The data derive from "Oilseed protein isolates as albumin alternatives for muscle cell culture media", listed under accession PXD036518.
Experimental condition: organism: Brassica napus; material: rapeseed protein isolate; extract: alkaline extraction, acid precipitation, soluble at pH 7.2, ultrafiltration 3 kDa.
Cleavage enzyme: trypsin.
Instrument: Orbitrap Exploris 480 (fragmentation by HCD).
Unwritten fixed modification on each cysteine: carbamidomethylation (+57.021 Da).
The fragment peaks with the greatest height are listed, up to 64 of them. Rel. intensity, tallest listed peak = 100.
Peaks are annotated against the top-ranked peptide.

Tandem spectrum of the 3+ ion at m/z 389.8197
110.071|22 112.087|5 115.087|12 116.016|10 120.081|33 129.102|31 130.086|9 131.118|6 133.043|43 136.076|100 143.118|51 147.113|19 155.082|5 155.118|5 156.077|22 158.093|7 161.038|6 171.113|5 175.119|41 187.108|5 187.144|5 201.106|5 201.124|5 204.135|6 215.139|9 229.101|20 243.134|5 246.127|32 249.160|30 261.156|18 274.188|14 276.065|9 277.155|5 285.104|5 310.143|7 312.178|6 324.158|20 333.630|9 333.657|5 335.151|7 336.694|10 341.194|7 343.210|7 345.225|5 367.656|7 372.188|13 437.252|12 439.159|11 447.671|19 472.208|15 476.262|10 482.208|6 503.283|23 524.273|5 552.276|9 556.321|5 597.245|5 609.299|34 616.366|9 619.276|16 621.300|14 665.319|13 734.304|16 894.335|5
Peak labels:
mz,ion
110.071,Imm-H
112.087,Imm-R-NH3
120.081,Imm-F
133.043,a1
156.077,y1
246.127,a2
310.143,y4++
312.178,y2
367.656,y5++
439.159,y6-NH3++
447.671,y6++
472.208,y3
619.276,y4
734.304,y5
894.335,y6
Proposed peptides:
1. CLCDFCRH, confident, 99%
Chemical formula: C46H70N16O14S3 | Calculated monoisotopic mass: 1166.4420 Da | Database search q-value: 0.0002 | Neutral mass: 1166.437 Da | Specificity: one end was not made by the enzyme